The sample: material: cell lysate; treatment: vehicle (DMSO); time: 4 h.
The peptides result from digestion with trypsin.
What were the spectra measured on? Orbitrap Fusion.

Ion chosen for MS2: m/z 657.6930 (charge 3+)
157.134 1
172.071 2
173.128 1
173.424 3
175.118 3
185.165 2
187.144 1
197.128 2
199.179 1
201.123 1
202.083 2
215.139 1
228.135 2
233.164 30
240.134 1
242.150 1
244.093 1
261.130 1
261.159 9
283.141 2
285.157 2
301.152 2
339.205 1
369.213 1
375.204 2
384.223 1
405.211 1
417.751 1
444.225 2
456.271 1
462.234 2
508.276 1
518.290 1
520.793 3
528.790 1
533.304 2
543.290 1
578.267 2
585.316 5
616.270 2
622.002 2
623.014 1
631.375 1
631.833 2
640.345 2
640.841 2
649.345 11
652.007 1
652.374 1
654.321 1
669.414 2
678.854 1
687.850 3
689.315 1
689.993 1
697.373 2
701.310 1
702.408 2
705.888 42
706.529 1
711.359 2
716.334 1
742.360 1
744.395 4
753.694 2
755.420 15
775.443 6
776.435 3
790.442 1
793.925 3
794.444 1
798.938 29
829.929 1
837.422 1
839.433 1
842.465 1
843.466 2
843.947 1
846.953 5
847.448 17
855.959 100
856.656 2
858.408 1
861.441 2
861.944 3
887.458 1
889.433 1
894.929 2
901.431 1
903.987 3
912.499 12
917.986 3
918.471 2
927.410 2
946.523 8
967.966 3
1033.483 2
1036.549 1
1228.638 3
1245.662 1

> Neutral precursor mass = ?
Evaluating 3 × (m/z − 1.00728) gives 1970.057 Da.

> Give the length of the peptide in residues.
Length: 16 residues.

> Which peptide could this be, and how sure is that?
FLNSVLQEELEPIRQR
Reliability: 0.99
Runners-up: n/a

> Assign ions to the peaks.
y1 175.118
internal NS 202.083
internal LN 228.135
a2 233.164
internal LQ 242.150
b2 261.159
internal NSV-18 283.141
internal NSV 301.152
b3 375.204
b4-18 444.225
y7(2+) 456.271
b4 462.234
y8(2+) 520.793
b5-18 543.290
y9(2+) 585.316
y10-18(2+) 640.345
y10-18(2+)+i 640.841
y10(2+) 649.345
y5 669.414
y11-17(2+) 697.373
y11(2+) 705.888
y12(2+) 755.420
y13(2+) 798.938
y14-18(2+) 846.953
y14-17(2+) 847.448
y14(2+) 855.959
y15-17(2+) 903.987
y15(2+) 912.499

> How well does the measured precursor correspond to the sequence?
-0.7 ppm, based on a calculated m/z of 657.6935.